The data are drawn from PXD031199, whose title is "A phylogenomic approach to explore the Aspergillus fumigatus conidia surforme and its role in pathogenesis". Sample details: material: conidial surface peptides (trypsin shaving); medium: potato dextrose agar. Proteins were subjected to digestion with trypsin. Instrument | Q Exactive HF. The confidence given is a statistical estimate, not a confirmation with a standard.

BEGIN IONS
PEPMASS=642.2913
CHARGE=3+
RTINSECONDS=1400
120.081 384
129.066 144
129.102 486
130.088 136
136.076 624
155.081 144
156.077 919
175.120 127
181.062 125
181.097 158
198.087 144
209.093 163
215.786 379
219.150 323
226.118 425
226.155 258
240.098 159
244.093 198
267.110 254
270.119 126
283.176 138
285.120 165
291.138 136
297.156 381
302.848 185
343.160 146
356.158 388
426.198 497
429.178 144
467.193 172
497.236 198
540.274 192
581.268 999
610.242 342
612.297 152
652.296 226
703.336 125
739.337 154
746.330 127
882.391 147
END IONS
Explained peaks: internal GA 129.066; immonium Y 136.076; internal GP 155.081; y1 156.077; b2-H2O 209.093; internal PQ 226.118; internal PK 226.155; y2-H2O 267.110; internal GPK 283.176; y2 285.120; y5 2+ 291.138; internal APQ 297.156; y3 356.158; internal PQAE 426.198; b4-H2O 429.178; y4-NH3 467.193; y5 581.268; internal PKEGAE 612.297; y7 739.337
Matches:
* EPYGPKEGAEQSAPQAEH [90%]
Calculated mass: 1923.8599 Da; Precursor mass error: -4.1 ppm; Share of listed intensity explained: 59%; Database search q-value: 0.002; Neutral mass: 1923.852 Da; Peptide ends: one end was not made by the enzyme; Order not fixed by the main ion series: E1-Q11, S12-A13, P14-Q15